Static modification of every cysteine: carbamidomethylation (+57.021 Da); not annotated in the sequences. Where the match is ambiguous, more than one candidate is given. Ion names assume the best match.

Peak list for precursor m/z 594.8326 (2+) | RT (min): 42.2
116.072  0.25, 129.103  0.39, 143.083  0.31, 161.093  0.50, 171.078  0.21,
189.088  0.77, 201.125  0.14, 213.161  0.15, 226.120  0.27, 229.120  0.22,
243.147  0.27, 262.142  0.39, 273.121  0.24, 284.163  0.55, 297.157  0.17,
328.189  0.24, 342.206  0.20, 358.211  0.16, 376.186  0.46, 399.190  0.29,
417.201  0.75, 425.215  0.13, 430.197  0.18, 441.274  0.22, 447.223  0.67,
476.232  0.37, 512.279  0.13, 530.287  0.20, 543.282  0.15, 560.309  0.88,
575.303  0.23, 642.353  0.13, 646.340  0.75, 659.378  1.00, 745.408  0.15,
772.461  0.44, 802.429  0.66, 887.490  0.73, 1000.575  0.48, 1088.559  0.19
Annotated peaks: 262.142 (y2) | 376.186 (y3) | 447.223 (y4) | 560.309 (y5) | 659.378 (y6) | 772.461 (y7) | 887.490 (y8) | 1000.575 (y9) | 189.088 (b2) | 417.201 (b4) | 530.287 (b5) | 430.197 (y4-NH3) | 543.282 (y5-NH3) | 642.353 (y6-NH3) | 171.078 (b2-H2O) | 284.163 (b3-H2O) | 399.190 (b4-H2O) | 512.279 (b5-H2O) | 161.093 (a2) | 201.125 (internal LD-CO) | 213.161 (internal IV) | 229.120 (internal LD) | 243.147 (internal NK) | 328.189 (internal DIV) | 342.206 (internal LDI) | 441.274 (internal LDIV)
Match: STLDIVLANKD
Est. probability: 0.99
Modified residues: none; Error: +9.1 ppm; Bond coverage: 8 of 10; Protein: Ribonucleoside-diphosphate reductase large subunit (RRM1, P23921); Measured neutral mass: 1187.651 Da

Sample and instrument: The material is from Homo sapiens. Fragment ions were generated by HCD.